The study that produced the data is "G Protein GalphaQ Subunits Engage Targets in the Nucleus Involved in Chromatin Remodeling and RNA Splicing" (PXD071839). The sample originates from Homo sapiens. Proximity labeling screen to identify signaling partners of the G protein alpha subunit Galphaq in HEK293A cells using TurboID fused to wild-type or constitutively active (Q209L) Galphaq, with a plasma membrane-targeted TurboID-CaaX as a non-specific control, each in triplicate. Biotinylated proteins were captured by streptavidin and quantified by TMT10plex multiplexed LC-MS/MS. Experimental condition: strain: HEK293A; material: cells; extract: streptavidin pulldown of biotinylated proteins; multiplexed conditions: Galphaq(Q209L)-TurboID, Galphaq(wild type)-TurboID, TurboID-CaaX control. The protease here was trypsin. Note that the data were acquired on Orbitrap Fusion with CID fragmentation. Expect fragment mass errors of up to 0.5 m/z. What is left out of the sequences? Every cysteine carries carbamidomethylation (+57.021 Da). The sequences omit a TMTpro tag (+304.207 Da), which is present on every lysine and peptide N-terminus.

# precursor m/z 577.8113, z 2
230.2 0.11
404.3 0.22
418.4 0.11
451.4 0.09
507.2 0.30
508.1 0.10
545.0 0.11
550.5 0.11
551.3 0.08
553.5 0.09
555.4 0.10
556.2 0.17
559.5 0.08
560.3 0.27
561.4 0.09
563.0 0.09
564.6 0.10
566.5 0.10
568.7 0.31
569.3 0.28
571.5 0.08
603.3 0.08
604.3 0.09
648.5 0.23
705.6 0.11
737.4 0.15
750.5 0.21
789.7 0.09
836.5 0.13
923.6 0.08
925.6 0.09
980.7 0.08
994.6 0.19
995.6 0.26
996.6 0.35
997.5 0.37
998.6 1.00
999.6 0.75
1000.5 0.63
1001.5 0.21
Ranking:
#1 LTEGMSGR 0.99
Intensity explained: 20% | Backbone bonds with an ion: 6 of 7 | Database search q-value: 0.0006 | Order not fixed by the main ion series: T2-E3
Peak labels:
230.2 0.11 "?"
404.3 0.22 "?"
418.4 0.11 "b1"
451.4 0.09 "?"
507.2 0.30 "y5"
508.1 0.10 "y5 isotope"
545.0 0.11 "?"
550.5 0.11 "?"
551.3 0.08 "?"
553.5 0.09 "?"
555.4 0.10 "?"
556.2 0.17 "?"
559.5 0.08 "?"
560.3 0.27 "?"
561.4 0.09 "?"
563.0 0.09 "?"
564.6 0.10 "?"
566.5 0.10 "?"
568.7 0.31 "prec-H2O++"
569.3 0.28 "?"
571.5 0.08 "?"
603.3 0.08 "?"
604.3 0.09 "?"
648.5 0.23 "b3"
705.6 0.11 "b4"
737.4 0.15 "y7"
750.5 0.21 "?"
789.7 0.09 "?"
836.5 0.13 "b5"
923.6 0.08 "b6"
925.6 0.09 "?"
980.7 0.08 "b7"
994.6 0.19 "?"
995.6 0.26 "?"
996.6 0.35 "?"
997.5 0.37 "?"
998.6 1.00 "?"
999.6 0.75 "?"
1000.5 0.63 "?"
1001.5 0.21 "?"